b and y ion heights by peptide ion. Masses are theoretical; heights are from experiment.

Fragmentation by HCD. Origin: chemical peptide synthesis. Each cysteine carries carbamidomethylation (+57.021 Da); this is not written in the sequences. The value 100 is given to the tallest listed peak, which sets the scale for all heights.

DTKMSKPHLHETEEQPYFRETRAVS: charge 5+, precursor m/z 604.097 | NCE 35
106.050	4	y1
217.082	5	b2
345.177	3	b3
392.538	1	b10(3+)
409.216	9	y10(3+)
409.728	2	y7(2+)
435.552	4	b11(3+)
463.232	6	b8(2+)
469.235	4	b12(3+)
476.217	4	b4
483.262	7	y8(2+)
512.249	4	b13(3+)
533.304	6	y5
555.263	4	b14(3+)
563.249	2	b5
564.793	13	y9(2+)
588.303	7	b10(2+)
613.320	100	y10(2+)
652.824	5	b11(2+)
660.313	5	y16(3+)
662.347	2	y6
677.349	13	y11(2+)
691.344	2	b6
703.348	3	b12(2+)
741.870	13	y12(2+)
767.870	4	b13(2+)
776.045	4	y19(3+)
788.397	1	b7
806.392	6	y13(2+)
832.391	4	b14(2+)
856.916	5	y14(2+)
921.437	3	y15(2+)
989.966	2	y16(2+)
1038.540	2	b9
1046.508	1	y17(2+)

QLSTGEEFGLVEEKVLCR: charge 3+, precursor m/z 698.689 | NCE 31
175.119	14	y1
242.150	26	b2
329.182	9	b3
335.150	14	y2
338.202	3	y5(2+)
402.723	4	y6(2+)
448.234	26	y3
467.245	10	y7(2+)
516.779	17	y8(2+)
547.302	35	y4
573.321	6	y9(2+)
601.832	32	y10(2+)
675.366	66	y11(2+)
739.887	42	y12(2+)
804.409	51	y13(2+)
823.917	6	b15(2+)
832.919	88	y14(2+)
883.443	36	y15(2+)
926.959	100	y16(2+)
933.482	61	y7
983.501	8	y17(2+)
1032.551	36	y8
1145.635	8	y9
1202.656	28	y10
1349.725	8	y11
1478.767	4	y12

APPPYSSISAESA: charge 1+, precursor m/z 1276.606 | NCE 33
169.097	46	b2
266.150	31	b3
363.203	8	b4
526.266	11	b5
613.298	7	b6
664.315	6	y7
700.330	11	b7
813.414	13	b8
900.446	14	b9
914.410	5	y9
971.483	8	b10
1011.463	15	y10
1100.526	10	b11
1108.516	100	y11
1187.558	10	b12
1205.568	42	y12

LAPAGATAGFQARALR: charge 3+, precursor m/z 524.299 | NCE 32
175.119	4	y1
185.128	5	b2
459.767	5	y8(2+)
495.286	7	y9(2+)
545.809	19	y10(2+)
581.328	9	y11(2+)
609.839	100	y12(2+)
645.357	84	y13(2+)
693.884	49	y14(2+)
729.402	3	y15(2+)

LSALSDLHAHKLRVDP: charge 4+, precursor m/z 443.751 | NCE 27
116.071	5	y1
201.123	12	b2
272.160	5	b3
358.205	2	y9(3+)
395.900	5	y10(3+)
432.756	2	y7(2+)
463.253	6	y12(3+)
468.275	3	y8(2+)
486.267	3	y4
500.948	19	y13(3+)
524.627	11	y14(3+)
536.804	8	y9(2+)
553.637	15	y15(3+)
587.322	2	b11(2+)
593.346	13	y10(2+)
599.351	3	y5
650.860	14	y11(2+)
694.376	100	y12(2+)
727.446	3	y6
750.918	49	y13(2+)
786.436	5	y14(2+)
864.505	3	y7
935.542	3	y8

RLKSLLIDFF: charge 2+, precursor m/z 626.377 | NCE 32
166.086	33	y1
270.192	3	b2
313.155	45	y2
356.247	13	b6(2+)
398.287	7	b3
412.789	10	b7(2+)
428.182	5	y3
470.303	69	b8(2+)
485.319	3	b4
543.837	14	b9(2+)
598.404	19	b5
711.488	51	b6
824.572	52	b7
939.599	100	b8
1086.667	13	b9

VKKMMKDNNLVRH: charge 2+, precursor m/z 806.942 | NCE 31
156.077	23	y1
228.171	31	b2
312.178	27	y2
356.266	14	b3
487.306	22	b4
618.347	20	b5
693.361	100	y11(2+)
729.408	61	b12(2+)
752.416	44	y6
757.408	42	y12(2+)
867.443	36	y7
995.538	44	y8
1126.579	60	y9
1257.619	51	y10
1385.714	18	y11

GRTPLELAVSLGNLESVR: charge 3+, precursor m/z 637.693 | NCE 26
175.119	4	y1
274.187	2	y2
327.682	1	b6(2+)
361.219	11	y3
384.224	13	b7(2+)
419.743	35	b8(2+)
444.251	4	y8(2+)
469.277	18	b9(2+)
487.767	5	y9(2+)
490.262	16	y4
512.793	16	b10(2+)
525.314	2	b5
537.301	4	y10(2+)
569.335	2	b11(2+)
597.846	4	b12(2+)
603.346	7	y5
654.357	11	b6
654.867	2	b13(2+)
711.409	7	b14(2+)
717.389	19	y6
767.441	14	b7
774.410	100	y7
838.478	38	b8
887.495	20	y8
937.547	14	b9
974.527	42	y9
1024.579	11	b10
1073.595	9	y10
1137.663	2	b11
1144.632	2	y11

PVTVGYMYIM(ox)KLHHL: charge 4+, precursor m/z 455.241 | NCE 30
132.102	25	y1
136.078	100	y3(3+)
197.128	19	b2
269.161	25	y2
298.176	13	b3
397.721	12	y6(2+)
406.220	10	y3
454.266	36	b5
519.304	7	y4
535.794	39	y8(2+)
601.315	29	y9(2+)
617.329	16	b6
647.399	12	y5
794.434	14	y6
907.518	5	y7

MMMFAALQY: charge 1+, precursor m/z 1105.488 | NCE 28
263.088	35	b2
310.140	27	y2
394.129	42	b3
423.224	11	y3
494.261	8	y4
541.197	18	b4
565.298	6	y5
612.234	38	b5
683.271	100	b6
712.366	4	y6
796.355	36	b7
843.407	2	y7
924.414	10	b8

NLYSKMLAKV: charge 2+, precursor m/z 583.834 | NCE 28
118.086	3	y1
228.134	49	b2
246.181	31	y2
317.218	11	y3
391.198	23	b3
430.302	7	y4
470.270	26	y8(2+)
478.230	4	b4
525.294	4	b9(2+)
526.812	13	y9(2+)
561.343	11	y5
689.438	10	y6
737.365	5	b6
776.470	47	y7
850.449	11	b7
921.486	27	b8
939.533	100	y8

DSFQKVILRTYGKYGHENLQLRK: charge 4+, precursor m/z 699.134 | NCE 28
632.004	40	b16(3+)
675.018	40	b17(3+)
693.386	20	y11(2+)
697.060	40	y17(3+)
730.083	80	y18(3+)
771.484	20	y6
772.781	100	y19(3+)
815.468	60	y20(3+)
864.490	40	y21(3+)

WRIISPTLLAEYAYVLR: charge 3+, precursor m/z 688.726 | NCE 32
175.119	14	y1
288.203	19	y2
343.188	3	b2
387.271	19	y3
427.748	15	b7(2+)
456.272	2	b3
484.290	43	b8(2+)
540.832	26	b9(2+)
550.335	56	y4
569.356	14	b4
576.350	15	b10(2+)
621.372	71	y5
640.872	4	b11(2+)
656.388	11	b5
784.435	98	y6
854.488	45	b7
913.478	100	y7
967.572	96	b8
984.515	98	y8
1080.656	20	b9
1097.599	24	y9
1151.693	3	b10
1280.736	10	b11